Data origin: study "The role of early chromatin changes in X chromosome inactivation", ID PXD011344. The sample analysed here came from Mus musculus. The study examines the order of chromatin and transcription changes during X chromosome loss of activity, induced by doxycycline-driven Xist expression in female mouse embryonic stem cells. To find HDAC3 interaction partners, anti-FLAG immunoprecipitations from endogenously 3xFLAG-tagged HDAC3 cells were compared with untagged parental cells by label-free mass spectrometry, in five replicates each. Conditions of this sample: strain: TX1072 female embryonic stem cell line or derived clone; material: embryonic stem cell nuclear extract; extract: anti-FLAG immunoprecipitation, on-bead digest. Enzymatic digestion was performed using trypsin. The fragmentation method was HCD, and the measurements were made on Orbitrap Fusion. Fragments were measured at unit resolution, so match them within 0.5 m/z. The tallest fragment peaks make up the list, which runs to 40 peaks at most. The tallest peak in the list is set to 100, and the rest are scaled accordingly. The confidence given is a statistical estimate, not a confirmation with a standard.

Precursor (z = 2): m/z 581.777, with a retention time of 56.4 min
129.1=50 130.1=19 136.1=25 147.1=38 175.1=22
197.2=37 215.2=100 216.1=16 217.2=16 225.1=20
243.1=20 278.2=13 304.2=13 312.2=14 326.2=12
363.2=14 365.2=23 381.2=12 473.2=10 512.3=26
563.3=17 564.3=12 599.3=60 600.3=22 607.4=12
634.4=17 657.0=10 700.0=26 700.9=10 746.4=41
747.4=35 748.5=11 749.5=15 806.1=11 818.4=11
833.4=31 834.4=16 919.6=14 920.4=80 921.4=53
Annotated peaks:
* 147.1 = y1
* 278.2 = y2
* 365.2 = y3
* 512.3 = y4
* 599.3 = y5
* 746.4 = y6
* 833.4 = y7
* 920.4 = y8
* 243.1 = b2
* 129.1 = y1-18
* 225.1 = b2-18
* 312.2 = b3-18
* 215.2 = a2
* 600.3 = y5 13C
* 834.4 = y7 13C
* 921.4 = y8 13C
Putative peptide: ELSSFSFSMK, probability 0.99
Mods: none
Explained intensity: 60%
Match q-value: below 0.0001
Protein match: Rho GTPase-activating protein 7 (Dlc1, Q9R0Z9)
Precursor neutral mass: 1161.539 Da
Residues the ladder does not order: E1-L2